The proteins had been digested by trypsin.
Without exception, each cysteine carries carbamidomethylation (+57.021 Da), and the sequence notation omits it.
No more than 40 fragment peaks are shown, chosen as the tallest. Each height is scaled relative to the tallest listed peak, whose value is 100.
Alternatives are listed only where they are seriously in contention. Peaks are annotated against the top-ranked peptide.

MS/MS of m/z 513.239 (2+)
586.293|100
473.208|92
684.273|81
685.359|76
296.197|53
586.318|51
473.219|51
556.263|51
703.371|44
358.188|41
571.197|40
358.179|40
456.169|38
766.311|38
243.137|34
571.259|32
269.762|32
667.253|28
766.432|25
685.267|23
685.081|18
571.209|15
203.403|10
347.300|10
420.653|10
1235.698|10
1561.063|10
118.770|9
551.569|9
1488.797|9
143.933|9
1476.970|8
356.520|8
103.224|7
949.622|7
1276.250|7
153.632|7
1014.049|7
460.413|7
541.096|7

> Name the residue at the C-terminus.
Arginine [R].

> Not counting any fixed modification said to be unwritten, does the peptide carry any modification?
Yes, the peptide is modified: phosphorylation on S7.

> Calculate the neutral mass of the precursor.
(m/z − 1.00728) × 2 = 1024.463 Da.

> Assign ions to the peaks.
ion	m/z
b2	243.137
y3-H3PO4	358.179
y3	456.169
y4-H3PO4	473.208
y4	571.197
y5-H3PO4	586.293
y5-NH3	667.253
y5	684.273
y6-H3PO4	685.359
y6-NH3	766.311

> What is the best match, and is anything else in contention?
ELVLDNS(+79.97)R [99%]

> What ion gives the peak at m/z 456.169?
m/z 456.169 is identified as y3, representing the last 3 residues (NSR), charge 1+.

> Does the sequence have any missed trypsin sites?
Zero.